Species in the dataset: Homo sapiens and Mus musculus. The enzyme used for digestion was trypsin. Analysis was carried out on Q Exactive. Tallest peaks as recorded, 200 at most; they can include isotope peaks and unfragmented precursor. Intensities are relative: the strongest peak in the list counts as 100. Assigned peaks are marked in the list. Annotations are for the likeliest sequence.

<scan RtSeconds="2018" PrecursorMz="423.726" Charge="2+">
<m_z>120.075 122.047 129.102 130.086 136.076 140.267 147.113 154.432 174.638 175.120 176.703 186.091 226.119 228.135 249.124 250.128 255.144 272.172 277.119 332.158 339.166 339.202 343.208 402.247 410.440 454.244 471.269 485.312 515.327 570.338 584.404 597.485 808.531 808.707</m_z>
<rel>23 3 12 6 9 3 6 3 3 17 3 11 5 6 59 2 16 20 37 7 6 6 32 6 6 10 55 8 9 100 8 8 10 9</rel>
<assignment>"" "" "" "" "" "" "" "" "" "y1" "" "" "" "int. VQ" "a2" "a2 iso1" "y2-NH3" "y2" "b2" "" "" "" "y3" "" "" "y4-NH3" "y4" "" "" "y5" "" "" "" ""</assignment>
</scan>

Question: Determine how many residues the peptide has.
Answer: The peptide is 7 residues long.

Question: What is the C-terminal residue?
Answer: Arginine (R)

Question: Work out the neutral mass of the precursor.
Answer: Neutral mass = 2 × (m/z − 1.00728) = 845.437 Da.

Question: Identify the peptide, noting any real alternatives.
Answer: FEVQAPR (99%)

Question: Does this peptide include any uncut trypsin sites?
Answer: No site was missed.